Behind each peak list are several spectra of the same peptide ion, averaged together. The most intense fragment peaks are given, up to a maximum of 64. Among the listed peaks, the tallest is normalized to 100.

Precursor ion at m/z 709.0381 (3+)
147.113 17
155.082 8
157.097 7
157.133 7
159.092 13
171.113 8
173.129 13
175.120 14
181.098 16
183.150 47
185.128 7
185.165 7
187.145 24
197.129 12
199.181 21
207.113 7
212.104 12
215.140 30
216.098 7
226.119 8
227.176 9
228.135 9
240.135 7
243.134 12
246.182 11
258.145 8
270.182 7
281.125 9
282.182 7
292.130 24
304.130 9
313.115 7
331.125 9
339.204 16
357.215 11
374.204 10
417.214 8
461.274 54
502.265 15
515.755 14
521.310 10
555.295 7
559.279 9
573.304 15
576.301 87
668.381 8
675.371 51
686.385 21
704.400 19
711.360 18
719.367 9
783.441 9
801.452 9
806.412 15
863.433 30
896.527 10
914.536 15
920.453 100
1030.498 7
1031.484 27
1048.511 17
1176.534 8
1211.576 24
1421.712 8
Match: VGLSFSLPIYQGGMVN(deam)SQVK 0.99
Modifications: deamidation on N16
Calculated mass: 2124.0925 Da
Share of listed intensity explained: 68%
Backbone bonds with an ion: 15 of 19
Residues whose order the peaks leave open: V1-G2, F5-L7, S17-Q18
Explained peaks:
  147.113 y1 +K
  246.182 y2 +V
  461.274 y4 +SQ
  576.301 y5 +N(deam)
  675.371 y6 +V
  806.412 y7 +M
  863.433 y8 +G
  920.453 y9 +G
  1048.511 y10 +Q
  1211.576 y11 +Y
  1421.712 y13 +PI
  711.360 y13^2
  157.097 b2 +VG
  270.182 b3 +L
  357.215 b4 +S
  704.400 b7 +FSL
  801.452 b8 +P
  914.536 b9 +I
  559.279 y5-NH3
  1030.498 y10-H2O
  1031.484 y10-NH3
  515.755 y10-H2O^2
  339.204 b4-H2O
  573.304 b6-H2O
  686.385 b7-H2O
  783.441 b8-H2O
  896.527 b9-H2O
  171.113 internal GL
  216.098 internal SQ
  228.135 internal QV
  240.135 internal GLS-H2O
  258.145 internal GLS
  292.130 internal YQ
  313.115 internal N(deam)SQ-H2O
  331.125 internal N(deam)SQ
  374.204 internal PIY
  502.265 internal PIYQ

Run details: Organism: Escherichia coli. Fragmentation: HCD.